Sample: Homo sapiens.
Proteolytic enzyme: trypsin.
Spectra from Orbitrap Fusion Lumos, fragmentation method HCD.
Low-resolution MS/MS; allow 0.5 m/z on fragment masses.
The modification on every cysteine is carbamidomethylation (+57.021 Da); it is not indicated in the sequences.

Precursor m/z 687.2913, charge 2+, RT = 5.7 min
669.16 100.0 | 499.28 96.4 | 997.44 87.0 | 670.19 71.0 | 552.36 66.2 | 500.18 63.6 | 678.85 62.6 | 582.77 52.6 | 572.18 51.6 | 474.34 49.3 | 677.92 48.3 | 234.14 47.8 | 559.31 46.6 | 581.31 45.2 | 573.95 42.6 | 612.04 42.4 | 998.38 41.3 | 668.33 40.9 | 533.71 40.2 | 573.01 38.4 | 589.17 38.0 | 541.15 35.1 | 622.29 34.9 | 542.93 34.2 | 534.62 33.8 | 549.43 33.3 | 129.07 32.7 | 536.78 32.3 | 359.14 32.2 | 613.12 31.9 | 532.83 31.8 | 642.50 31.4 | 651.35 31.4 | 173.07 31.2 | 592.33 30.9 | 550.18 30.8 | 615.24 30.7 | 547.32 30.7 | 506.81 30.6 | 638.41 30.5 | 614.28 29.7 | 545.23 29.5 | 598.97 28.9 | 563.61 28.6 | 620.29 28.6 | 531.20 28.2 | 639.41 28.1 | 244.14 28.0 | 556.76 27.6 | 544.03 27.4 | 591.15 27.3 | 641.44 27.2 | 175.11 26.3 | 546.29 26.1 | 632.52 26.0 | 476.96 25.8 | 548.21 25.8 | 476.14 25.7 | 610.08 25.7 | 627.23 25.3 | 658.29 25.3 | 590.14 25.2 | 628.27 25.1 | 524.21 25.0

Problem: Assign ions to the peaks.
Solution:
y(1) +R	175.11
y(5)	615.24
y(9)	997.44
y(9)^2	499.28
y(10)^2 +D	556.76
b(4)	474.34
b(5) +G	531.20
b(2)-H2O	244.14
b(3)-H2O	359.14
a(2)	234.14
y(9) M+1	998.38

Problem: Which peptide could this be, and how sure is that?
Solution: CTDPGEVDHSTR
Posterior probability: 99%

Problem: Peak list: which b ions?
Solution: b4 and b5.